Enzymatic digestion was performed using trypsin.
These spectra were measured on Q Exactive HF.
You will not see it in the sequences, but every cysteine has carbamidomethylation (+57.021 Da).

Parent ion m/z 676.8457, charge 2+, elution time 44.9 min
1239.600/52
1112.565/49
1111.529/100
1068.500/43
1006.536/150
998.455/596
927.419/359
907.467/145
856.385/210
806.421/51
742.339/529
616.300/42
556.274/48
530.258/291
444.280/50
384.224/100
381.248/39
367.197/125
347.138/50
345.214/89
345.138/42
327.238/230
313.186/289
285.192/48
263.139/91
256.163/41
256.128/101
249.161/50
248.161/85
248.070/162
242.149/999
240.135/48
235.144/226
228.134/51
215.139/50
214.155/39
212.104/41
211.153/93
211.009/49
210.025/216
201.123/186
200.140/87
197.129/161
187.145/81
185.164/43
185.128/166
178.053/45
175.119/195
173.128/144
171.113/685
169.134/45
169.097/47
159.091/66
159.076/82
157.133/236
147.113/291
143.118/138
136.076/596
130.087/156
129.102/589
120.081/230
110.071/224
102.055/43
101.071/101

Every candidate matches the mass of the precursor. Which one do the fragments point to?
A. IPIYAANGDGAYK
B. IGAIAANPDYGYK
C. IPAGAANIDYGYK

(B)

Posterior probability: 99%
Marked peaks: b3 242.15; b2 171.11; y9 998.46; immonium Y 136.08; y1-H2O 129.10; y6 742.34; y8 927.42; y1 147.11; y4 530.26; GAIA internal 313.19; AI-CO internal 157.13; y7 856.39; AI internal 185.13; y1-NH3 130.09; a2 143.12; y3 367.20; y12 1239.60; y10++ 556.27; NP internal 212.10; a3 214.16